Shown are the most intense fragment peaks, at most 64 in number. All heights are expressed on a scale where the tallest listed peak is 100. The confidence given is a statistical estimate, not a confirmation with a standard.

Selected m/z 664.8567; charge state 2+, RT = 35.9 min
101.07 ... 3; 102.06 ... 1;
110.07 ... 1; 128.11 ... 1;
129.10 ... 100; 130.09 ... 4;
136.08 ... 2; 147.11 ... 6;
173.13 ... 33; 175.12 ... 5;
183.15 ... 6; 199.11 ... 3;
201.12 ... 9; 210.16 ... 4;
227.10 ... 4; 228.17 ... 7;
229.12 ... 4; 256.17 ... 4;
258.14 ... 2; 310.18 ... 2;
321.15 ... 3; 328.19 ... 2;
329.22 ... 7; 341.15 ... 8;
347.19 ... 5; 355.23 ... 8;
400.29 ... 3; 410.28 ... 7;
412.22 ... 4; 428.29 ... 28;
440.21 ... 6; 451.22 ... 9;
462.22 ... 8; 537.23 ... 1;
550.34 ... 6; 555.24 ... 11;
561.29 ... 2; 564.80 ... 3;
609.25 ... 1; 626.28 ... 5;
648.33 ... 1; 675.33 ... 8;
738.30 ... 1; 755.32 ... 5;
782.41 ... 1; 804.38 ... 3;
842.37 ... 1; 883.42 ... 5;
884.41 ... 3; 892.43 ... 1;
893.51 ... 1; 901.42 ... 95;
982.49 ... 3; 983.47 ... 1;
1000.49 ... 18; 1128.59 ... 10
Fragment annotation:
m/z 102.06: immonium E
m/z 129.10: y1-H2O
m/z 130.09: y1-NH3
m/z 147.11: y1
m/z 173.13: a2
m/z 199.11: int. PE-CO
m/z 201.12: b2
m/z 227.10: int. PE
m/z 228.17: int. VK
m/z 258.14: y2-H2O
m/z 329.22: b3
m/z 341.15: int. PEN
m/z 347.19: y3
m/z 400.29: a4
m/z 410.28: b4-H2O
m/z 428.29: b4
m/z 440.21: int. VPEN
m/z 451.22: y8 2+
m/z 462.22: y4
m/z 555.24: int. PENVD
m/z 561.29: y5
m/z 564.80: y10 2+
m/z 675.33: y6
m/z 804.38: y7
m/z 883.42: y8-H2O
m/z 884.41: y8-NH3
m/z 901.42: y8
m/z 982.49: y9-H2O
m/z 983.47: y9-NH3
m/z 1000.49: y9
m/z 1128.59: y10
Best candidate: TVKVPENVDAEK
Est. probability: 0.99
Formula: C57H97N15O21; Calculated mass: 1327.6983 Da; Matched intensity: 85%; Species: Mytilus edulis; Precursor neutral mass: 1327.699 Da; Order taken from the database: T1-V2, A10-E11

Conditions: Organism of origin: Mytilus edulis. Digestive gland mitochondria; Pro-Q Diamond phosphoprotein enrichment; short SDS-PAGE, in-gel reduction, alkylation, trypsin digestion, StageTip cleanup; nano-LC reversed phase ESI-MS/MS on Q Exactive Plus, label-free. Experimental condition: material: digestive gland mitochondria; extract: phosphoprotein enrichment; treatment: normoxic control. Cleaved with trypsin.